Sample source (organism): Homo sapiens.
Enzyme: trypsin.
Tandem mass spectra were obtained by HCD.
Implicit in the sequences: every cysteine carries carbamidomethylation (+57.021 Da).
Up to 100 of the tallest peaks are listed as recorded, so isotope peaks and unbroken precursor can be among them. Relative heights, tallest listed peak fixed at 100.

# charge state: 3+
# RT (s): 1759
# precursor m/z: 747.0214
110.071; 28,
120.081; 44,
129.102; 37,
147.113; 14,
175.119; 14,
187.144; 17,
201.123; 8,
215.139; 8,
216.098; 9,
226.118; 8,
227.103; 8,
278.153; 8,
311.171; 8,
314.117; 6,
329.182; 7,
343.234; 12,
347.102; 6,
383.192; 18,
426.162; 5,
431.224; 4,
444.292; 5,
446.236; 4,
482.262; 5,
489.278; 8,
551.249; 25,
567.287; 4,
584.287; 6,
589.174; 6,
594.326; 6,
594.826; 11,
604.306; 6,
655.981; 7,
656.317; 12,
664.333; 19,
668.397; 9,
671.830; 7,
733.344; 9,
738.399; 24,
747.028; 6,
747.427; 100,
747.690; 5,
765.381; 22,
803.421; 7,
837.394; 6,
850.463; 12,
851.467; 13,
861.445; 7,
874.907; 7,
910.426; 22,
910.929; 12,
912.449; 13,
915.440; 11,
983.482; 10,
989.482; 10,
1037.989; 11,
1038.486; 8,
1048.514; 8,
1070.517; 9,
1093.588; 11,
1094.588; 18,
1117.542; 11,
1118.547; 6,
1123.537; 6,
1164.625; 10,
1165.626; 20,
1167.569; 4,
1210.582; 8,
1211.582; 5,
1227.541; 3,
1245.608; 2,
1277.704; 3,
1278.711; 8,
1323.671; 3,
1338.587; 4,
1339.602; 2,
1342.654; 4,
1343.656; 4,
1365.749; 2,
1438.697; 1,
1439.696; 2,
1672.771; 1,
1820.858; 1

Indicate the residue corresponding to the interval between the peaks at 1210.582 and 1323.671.
It works out to 113.089, which fits leucine or isoleucine (L/I) (residue mass 113.084).

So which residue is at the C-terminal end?
Arginine, i.e. R.

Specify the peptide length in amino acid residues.
The peptide has 20 residues.

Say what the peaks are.
* 120.081 = imm F
* 110.071 = imm H
* 910.426 = b17-H2O 2+
* 175.119 = y1
* 656.317 = y17 3+ isotope
* 910.929 = b17-H2O 2+ isotope
* 983.482 = y17 2+
* 733.344 = y6
* 1210.582 = y10
* 489.278 = y4
* 655.981 = y17 3+
* 861.445 = y7
* 747.028 = precursor 3+
* 1123.537 = y9
* 604.306 = y5
* 1211.582 = y10 isotope
* 431.224 = y7 2+
* 567.287 = b6
* 1323.671 = y11
* 1245.608 = b12-H2O
* 1439.696 = y12 isotope
* 1438.697 = y12
* 1672.771 = y14

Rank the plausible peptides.
1. SSVHGVSFDISFDKEDSVQR, 90%